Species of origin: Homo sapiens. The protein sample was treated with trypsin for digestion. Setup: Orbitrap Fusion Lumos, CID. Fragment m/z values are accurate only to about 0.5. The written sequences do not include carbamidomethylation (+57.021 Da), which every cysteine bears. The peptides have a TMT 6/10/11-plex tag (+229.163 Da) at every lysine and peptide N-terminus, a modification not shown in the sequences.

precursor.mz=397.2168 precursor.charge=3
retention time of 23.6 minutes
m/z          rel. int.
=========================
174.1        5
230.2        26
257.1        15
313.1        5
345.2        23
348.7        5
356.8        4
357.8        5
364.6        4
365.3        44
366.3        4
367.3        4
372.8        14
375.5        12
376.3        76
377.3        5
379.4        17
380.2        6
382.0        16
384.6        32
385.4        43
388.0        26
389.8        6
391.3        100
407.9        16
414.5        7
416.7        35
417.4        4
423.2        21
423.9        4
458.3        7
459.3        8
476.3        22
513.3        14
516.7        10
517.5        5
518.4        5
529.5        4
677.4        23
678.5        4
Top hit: QTGVDPTSR, 80%
Observed mass: 1188.629 Da
Fragment ions:
416.7: y8++
459.3: b2
345.2: y3-H2O
407.9: y8-H2O++
391.3: prec-H2O+++